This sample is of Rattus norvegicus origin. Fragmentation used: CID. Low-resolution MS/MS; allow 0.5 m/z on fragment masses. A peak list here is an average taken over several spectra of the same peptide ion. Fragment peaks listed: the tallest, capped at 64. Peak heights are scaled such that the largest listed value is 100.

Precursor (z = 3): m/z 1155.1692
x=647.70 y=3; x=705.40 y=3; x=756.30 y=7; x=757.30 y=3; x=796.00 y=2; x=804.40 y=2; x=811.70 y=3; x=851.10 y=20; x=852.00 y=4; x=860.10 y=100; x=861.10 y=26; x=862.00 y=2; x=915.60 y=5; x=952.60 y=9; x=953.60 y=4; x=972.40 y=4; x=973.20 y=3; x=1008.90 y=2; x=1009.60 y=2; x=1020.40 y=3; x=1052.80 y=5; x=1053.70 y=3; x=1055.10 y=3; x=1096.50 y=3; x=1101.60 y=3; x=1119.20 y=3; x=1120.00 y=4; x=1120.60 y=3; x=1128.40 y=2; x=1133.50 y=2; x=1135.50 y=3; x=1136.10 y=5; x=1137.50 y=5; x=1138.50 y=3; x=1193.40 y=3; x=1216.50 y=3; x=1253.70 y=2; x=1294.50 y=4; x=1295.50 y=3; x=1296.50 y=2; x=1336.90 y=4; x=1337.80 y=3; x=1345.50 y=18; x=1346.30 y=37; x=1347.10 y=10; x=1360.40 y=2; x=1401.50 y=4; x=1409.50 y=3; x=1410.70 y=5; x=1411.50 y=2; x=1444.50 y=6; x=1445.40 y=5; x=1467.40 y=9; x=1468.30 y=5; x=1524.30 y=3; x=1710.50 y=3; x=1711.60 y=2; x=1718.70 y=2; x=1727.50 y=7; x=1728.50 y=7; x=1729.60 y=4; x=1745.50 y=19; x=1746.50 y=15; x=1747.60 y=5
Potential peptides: {"EGDTQNEPSGETDSLGQPPDDTPYEWDLDKK": "probable"}
Modifications: none | Formula: C146H215N37O61 | Matched intensity: 49% | Bond coverage: 10 of 30
Peak labels: 860.10 -> y14^2+, 851.10 -> y14-H2O^2+, 1745.50 -> b17, 1345.50 -> y24^2+, 1746.50 -> b17 isotope, 952.60 -> y16^2+, 1467.40 -> y26^2+, 756.30 -> b7-H2O, 1136.10 -> b22^2+, 1294.50 -> y10, 1295.50 -> y10 isotope, 1096.50 -> y8, 1253.70 -> y22^2+, 804.40 -> y6, 1718.70 -> y14, 1360.40 -> b13